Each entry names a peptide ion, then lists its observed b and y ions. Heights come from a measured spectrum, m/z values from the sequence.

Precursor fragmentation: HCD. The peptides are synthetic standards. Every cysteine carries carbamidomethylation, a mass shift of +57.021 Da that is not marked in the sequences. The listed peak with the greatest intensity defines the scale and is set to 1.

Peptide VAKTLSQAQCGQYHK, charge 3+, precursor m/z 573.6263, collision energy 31
147.113=0.243(y1)  171.113=0.287(b2)  284.172=0.233(y2)  299.208=0.097(b3)  316.661=0.077(y5++)  364.719=0.175(b7++)  396.677=0.217(y6++)  400.237=0.173(b8++)  447.235=0.196(y3)  460.706=0.155(y7++)
496.224=0.309(y8++)  513.340=0.158(b5)  544.282=0.047(b10++)  560.254=0.087(y9++)  575.294=0.042(y4)  600.372=0.098(b6)  603.770=0.447(y10++)  632.315=0.578(y5)  660.312=0.315(y11++)  710.836=0.831(y12++)
728.430=0.219(b7)  774.883=0.770(y13++)  786.883=0.074(b14++)  792.346=1.000(y6)  799.467=0.154(b8)  810.402=0.486(y14++)  920.404=0.326(y7)  927.526=0.083(b9)  991.441=0.365(y8)  1119.500=0.052(y9)
1206.532=0.101(y10)

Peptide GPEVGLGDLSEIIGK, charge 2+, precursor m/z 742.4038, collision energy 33
147.113=0.047(y1)  155.081=0.406(b2)  204.134=0.262(y2)  284.124=1.000(b3)  317.218=0.222(y3)  383.193=0.164(b4)  430.302=0.122(y4)  440.214=0.067(b5)  553.298=0.066(b6)  559.345=0.059(y5)
646.377=0.117(y6)  713.893=0.034(y14++)  759.461=0.117(y7)  874.488=0.087(y8)  931.509=0.488(y9)  1044.594=0.173(y10)  1054.505=0.023(b11)  1101.615=0.713(y11)  1200.683=0.205(y12)  1329.726=0.054(y13)

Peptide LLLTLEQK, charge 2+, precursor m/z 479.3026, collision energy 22
147.113=0.018(y1)  227.175=0.625(b2)  275.171=0.026(y2)  340.259=0.085(b3)  366.219=0.094(y6++)  404.214=0.035(y3)  422.761=0.027(y7++)  441.307=0.029(b4)  517.298=0.073(y4)  554.391=0.007(b5)
618.346=0.309(y5)  683.434=0.008(b6)  731.430=1.000(y6)  811.492=0.006(b7)  844.514=0.095(y7)

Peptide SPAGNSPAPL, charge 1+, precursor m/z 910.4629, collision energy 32
185.092=0.091(b2)  229.155=1.000(y2)  256.129=0.166(b3)  300.192=0.119(y3)  313.151=0.068(b4)  397.245=0.247(y4)  427.194=0.340(b5)  484.277=0.084(y5)  514.226=0.505(b6)  611.278=0.087(b7)
682.315=0.447(b8)

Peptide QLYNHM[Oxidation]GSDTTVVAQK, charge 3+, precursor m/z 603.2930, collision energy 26
147.113=0.134(y1)  242.150=0.194(b2)  272.676=0.060(y5++)  275.171=0.097(y2)  323.200=0.027(y6++)  346.208=0.404(y3)  373.724=0.028(y7++)  405.213=0.024(b3)  445.277=0.723(y4)  544.345=0.723(y5)
576.782=0.102(y11++)  645.311=0.148(y12++)  702.333=0.309(y13++)  731.835=0.023(b13++)  746.441=0.367(y7)  783.865=1.000(y14++)  840.406=0.181(y15++)  861.468=0.270(y8)  948.500=0.085(y9)  1005.521=0.195(y10)
1152.557=0.034(y11)

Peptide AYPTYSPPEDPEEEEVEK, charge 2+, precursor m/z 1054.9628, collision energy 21
235.108=0.018(b2)  276.155=0.014(y2)  332.160=0.012(b3)  375.224=0.014(y3)  433.208=0.036(b4)  504.266=0.009(y4)  596.271=0.091(b5)  665.288=0.098(y11++)  683.304=0.313(b6)  713.815=0.167(y12++)
757.331=0.026(y13++)  762.352=0.016(y6)  780.356=0.012(b7)  838.862=0.026(y14++)  937.913=1.000(y16++)  988.447=0.086(y8)  1006.452=0.014(b9)  1019.444=0.012(y17++)  1103.474=0.018(y9)  1121.479=0.012(b10)
1329.569=0.053(y11)  1426.622=0.529(y12)  1513.654=0.208(y13)  1676.717=0.027(y14)

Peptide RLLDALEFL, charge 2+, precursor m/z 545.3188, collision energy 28
132.102=0.119(y1)  279.170=0.335(y2)  285.174=0.005(b5++)  341.716=0.016(b6++)  383.277=0.009(b3)  406.237=0.034(b7++)  408.213=0.008(y3)  498.303=0.039(b4)  569.341=0.130(b5)  682.425=0.234(b6)
811.467=1.000(b7)  958.536=0.209(b8)

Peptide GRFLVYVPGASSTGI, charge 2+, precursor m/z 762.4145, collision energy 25
132.102=0.007(y1)  189.123=0.049(y2)  214.130=0.008(b2)  290.171=0.076(y3)  377.203=0.045(y4)  464.235=0.074(y5)  466.771=0.010(b8++)  474.282=0.020(b4)  530.801=0.051(b10++)  573.351=0.105(b5)
574.317=0.034(b11++)  592.294=0.012(y7)  617.833=0.011(b12++)  668.356=0.062(b13++)  689.346=0.929(y8)  696.867=0.051(b14++)  736.414=0.149(b6)  788.415=0.084(y9)  835.482=1.000(b7)  932.535=0.018(b8)
951.478=0.028(y10)  989.557=0.025(b9)  1060.594=0.148(b10)  1147.626=0.098(b11)  1234.658=0.079(b12)  1335.706=0.031(b13)  1392.727=0.010(b14)

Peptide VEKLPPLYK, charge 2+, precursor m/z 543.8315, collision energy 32
147.113=0.067(y1)  229.118=0.115(b2)  284.179=0.002(b5++)  309.186=0.017(y5++)  310.176=0.080(y2)  332.705=0.012(b6++)  357.213=0.046(b3)  389.247=0.002(b7++)  423.260=0.015(y3)  429.776=0.120(y7++)
470.297=0.168(b4)  494.297=0.039(y8++)  520.313=0.105(y4)  567.350=0.012(b5)  617.366=1.000(y5)  664.403=0.006(b6)  730.450=0.228(y6)  777.487=0.030(b7)  858.545=0.180(y7)  940.550=0.013(b8)
987.587=0.043(y8)

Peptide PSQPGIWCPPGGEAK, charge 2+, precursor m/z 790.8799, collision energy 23
147.113=0.036(y1)  185.092=0.012(b2)  218.150=0.066(y2)  313.151=0.609(b3)  347.193=0.007(y3)  404.214=0.012(y4)  410.203=0.026(b4)  461.235=0.010(y5)  467.225=0.037(b5)  558.288=0.038(y6)
580.309=0.289(b6)  634.808=0.432(y12++)  655.341=0.591(y7)  698.838=0.235(y13++)  742.354=0.045(y14++)  766.388=0.168(b7)  815.372=0.315(y8)  926.419=0.263(b8)  1001.451=0.426(y9)  1023.472=0.010(b9)
1114.535=0.041(y10)  1171.556=0.064(y11)  1268.609=1.000(y12)  1363.610=0.039(b13)  1434.647=0.024(b14)

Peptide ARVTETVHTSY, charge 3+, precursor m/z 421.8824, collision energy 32
182.081=1.000(y1)  228.146=0.257(b2)  269.113=0.058(y2)  327.214=0.114(b3)  428.262=0.244(b4)  447.743=0.210(b8++)  498.267=0.337(b9++)  507.220=0.091(y4)  541.783=0.051(b10++)  557.304=0.254(b5)
606.288=0.078(y5)  658.352=0.125(b6)  707.336=0.076(y6)  757.420=0.416(b7)

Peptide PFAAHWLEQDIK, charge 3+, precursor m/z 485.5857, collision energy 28
147.113=0.403(y1)  245.128=0.181(b2)  252.145=0.012(y4++)  260.197=1.000(y2)  262.634=0.115(b5++)  316.166=0.115(b3)  355.674=0.260(b6++)  375.224=0.053(y3)  387.203=0.113(b4)  412.216=0.071(b7++)
476.737=0.155(b8++)  503.282=0.097(y4)  524.262=0.481(b5)  534.777=0.271(y8++)  540.767=0.113(b9++)  570.296=0.111(y9++)  598.280=0.597(b10++)  605.814=0.474(y10++)  632.325=0.316(y5)  679.349=0.905(y11++)
710.341=0.119(b6)  745.409=0.479(y6)  823.425=0.090(b7)  931.488=0.315(y7)  952.468=0.144(b8)  1068.547=0.040(y8)  1080.526=0.013(b9)  1139.584=0.015(y9)  1195.553=0.063(b10)

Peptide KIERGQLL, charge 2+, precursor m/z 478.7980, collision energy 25
132.102=0.043(y1)  242.186=0.147(b2)  245.186=0.027(y2)  356.709=0.065(b6++)  371.229=0.077(b3)  413.251=0.119(b7++)  414.751=0.023(y7++)  586.367=0.282(y5)  712.410=0.023(b6)  715.410=1.000(y6)
828.494=0.958(y7)

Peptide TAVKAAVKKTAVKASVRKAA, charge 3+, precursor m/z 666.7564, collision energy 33
145.097=0.208(y3++)  173.092=0.589(b2)  272.160=0.125(b3)  415.764=0.121(y8++)  449.298=0.116(b9++)  471.293=0.143(b5)  499.821=0.094(b10++)  535.340=0.156(b11++)  542.330=0.185(b6)  551.341=0.096(y11++)
584.874=0.295(b12++)  631.389=0.258(y6)  648.922=0.138(b13++)  679.436=0.226(y13++)  684.440=0.193(b14++)  702.426=0.657(y7)  728.970=0.225(y14++)  764.488=0.398(y15++)  769.493=0.122(b8)  800.007=1.000(y16++)
830.521=0.527(y8)  864.054=0.725(y17++)  897.588=0.099(b9)  913.589=0.224(y18++)  929.589=0.200(y9)  1000.626=0.146(y10)  1101.674=0.210(y11)